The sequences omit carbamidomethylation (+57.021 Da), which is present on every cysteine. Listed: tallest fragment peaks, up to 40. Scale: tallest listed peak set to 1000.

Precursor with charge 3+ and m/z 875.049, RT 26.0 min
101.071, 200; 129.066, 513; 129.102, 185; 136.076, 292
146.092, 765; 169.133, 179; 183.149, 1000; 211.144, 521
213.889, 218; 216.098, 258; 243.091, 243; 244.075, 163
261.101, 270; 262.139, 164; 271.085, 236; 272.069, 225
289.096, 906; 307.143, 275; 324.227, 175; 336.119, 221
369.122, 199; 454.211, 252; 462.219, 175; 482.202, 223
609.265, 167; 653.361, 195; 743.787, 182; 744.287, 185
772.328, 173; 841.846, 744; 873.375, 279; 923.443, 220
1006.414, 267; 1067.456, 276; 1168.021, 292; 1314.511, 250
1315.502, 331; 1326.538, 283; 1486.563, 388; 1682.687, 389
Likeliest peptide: QCPIINTNPVCGSDGHTYSSQCK - probable
Modified residues: only the fixed ones | Molecular formula: C106H167N33O39S3 | Theoretical neutral mass: 2622.1261 Da | Share of listed intensity explained: 72% | Bonds covered: 10 of 22 | Observed mass: 2622.125 Da | Stretches of unproven order: Q1-C2, P3-I5, N6-N8, P9-V10, G12-D14, G15-H16, S19-Q21, C22-K23
Marked peaks: 101.071 is a1, 129.102 is y1-18, 136.076 is Imm-Y, 183.149 is internal PI-28, 211.144 is internal PI, 216.098 is internal NT, 261.101 is a2, 271.085 is b2-18, 272.069 is b2-17, 289.096 is b2, 307.143 is y2, 324.227 is internal PII, 369.122 is b3-17, 482.202 is b4-17, 609.265 is y5, 653.361 is internal PIINTN, 743.787 is y13^2, 744.287 is y13^2 13C, 772.328 is y6, 841.846 is y15^2, 873.375 is y7, 923.443 is b8-18, 1006.414 is y18^2, 1067.456 is y9, 1168.021 is y21^2, 1326.538 is y12, 1486.563 is y13, 1682.687 is y15

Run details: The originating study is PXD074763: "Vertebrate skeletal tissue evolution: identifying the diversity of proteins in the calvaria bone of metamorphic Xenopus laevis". The sample was taken from Xenopus laevis. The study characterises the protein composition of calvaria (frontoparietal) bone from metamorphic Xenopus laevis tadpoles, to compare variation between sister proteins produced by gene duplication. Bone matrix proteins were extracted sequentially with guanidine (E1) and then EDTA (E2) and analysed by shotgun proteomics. Recorded for this sample: material: calvaria bone (frontoparietal); time: stage NF60 (metamorphic tadpole). For digestion, trypsin was used. Spectra were recorded on Q Exactive HF-X using HCD fragmentation.